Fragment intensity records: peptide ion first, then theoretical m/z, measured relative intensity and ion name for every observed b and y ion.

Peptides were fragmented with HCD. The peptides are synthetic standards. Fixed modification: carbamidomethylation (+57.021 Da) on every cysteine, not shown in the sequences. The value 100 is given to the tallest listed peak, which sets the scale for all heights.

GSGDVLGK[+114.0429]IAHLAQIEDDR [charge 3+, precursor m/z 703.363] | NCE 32
145.061:9 b2+
175.119:28 y1+
202.082:4 b3+
290.146:78 y2+
317.109:32 b4+
388.183:14 y6++
405.173:14 y3+
416.178:19 b5+
534.215:13 y4+
548.773:8 y9++
584.291:12 y10++
640.833:7 y11++
647.299:14 y5+
731.394:5 b14++
761.902:16 y12++
775.358:14 y6+
790.413:100 y13++
846.395:32 y7+
846.955:84 y14++
896.489:19 y15++
954.003:8 y16++
959.479:27 y8+
982.513:14 y17++
1096.538:20 y9+
1167.575:21 y10+
1280.659:7 y11+

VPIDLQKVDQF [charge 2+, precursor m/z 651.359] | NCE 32
166.086:100 y1+
197.128:79 b2+
294.145:16 y2+
310.213:8 b3+
425.239:28 b4+
538.324:11 b5+
601.824:97 y10++
636.335:52 y5+
666.382:23 b6+
764.394:34 y6+
794.477:28 b7+
877.478:36 y7+
893.545:11 b8+
1008.572:10 b9+
1105.589:54 y9+
1202.642:21 y10+

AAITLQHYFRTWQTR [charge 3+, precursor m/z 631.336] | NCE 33
143.081:10 b2+
175.119:8 y1+
256.166:6 b3+
276.167:1 y2+
357.213:6 b4+
424.230:1 y6++
497.764:3 y7++
579.296:12 y8++
590.305:2 y4+
647.826:30 y9++
691.352:3 y5+
711.855:41 y10++
768.397:43 y11++
818.921:100 y12++
875.463:33 y13++
910.981:6 y14++

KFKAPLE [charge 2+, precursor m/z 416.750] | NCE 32
148.060:70 y1+
261.145:26 y2+
276.171:24 b2+
286.681:42 b5++
343.223:13 b6++
358.197:100 y3+
404.266:7 b3+
429.234:38 y4+
475.303:19 b4+
557.329:33 y5+
572.355:9 b5+
685.440:11 b6+
704.398:39 y6+